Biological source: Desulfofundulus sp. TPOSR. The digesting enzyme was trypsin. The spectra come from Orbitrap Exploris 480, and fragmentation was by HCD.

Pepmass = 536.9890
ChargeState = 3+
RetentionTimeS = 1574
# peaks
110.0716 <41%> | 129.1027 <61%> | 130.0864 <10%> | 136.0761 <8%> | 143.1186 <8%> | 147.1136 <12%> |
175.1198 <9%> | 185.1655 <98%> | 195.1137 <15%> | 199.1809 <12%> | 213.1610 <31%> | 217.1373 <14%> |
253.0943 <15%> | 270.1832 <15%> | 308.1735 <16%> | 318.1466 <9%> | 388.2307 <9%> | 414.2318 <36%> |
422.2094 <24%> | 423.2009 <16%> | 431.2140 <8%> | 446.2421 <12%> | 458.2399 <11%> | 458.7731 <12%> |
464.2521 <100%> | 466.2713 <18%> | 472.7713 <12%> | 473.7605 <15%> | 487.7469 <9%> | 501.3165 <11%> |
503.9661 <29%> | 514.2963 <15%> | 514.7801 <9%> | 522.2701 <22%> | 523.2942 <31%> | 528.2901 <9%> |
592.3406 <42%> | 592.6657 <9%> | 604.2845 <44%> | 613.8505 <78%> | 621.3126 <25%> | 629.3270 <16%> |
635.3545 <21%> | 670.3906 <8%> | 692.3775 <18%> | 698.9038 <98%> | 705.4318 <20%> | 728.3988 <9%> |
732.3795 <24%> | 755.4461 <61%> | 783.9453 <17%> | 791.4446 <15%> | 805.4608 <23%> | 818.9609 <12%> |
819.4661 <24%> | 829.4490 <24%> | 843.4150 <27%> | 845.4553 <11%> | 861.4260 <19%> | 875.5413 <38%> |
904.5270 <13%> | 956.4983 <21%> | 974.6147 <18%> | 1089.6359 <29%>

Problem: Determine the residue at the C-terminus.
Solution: The residue is lysine (K).

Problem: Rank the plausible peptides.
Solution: VLGLHDVGLLKPGYK
Match confidence: 99%
Other candidates: none close

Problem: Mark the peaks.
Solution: 110.0716 is imm. H | 129.1027 is y1-H2O | 130.0864 is y1-NH3 | 136.0761 is imm. Y | 147.1136 is y1 | 185.1655 is a2 | 213.1610 is b2 | 253.0943 is int HD | 270.1832 is b3 | 308.1735 is int GLH | 318.1466 is int PGY | 423.2009 is int GLHD | 446.2421 is y4-H2O | 464.2521 is y4 | 466.2713 is y13 3+ | 503.9661 is y14 3+ | 613.8505 is y11 2+ | 635.3545 is b6 | 670.3906 is y12 2+ | 698.9038 is y13 2+ | 705.4318 is y6 | 755.4461 is y14 2+ | 791.4446 is b8 | 875.5413 is y8 | 904.5270 is b9 | 974.6147 is y9 | 1089.6359 is y10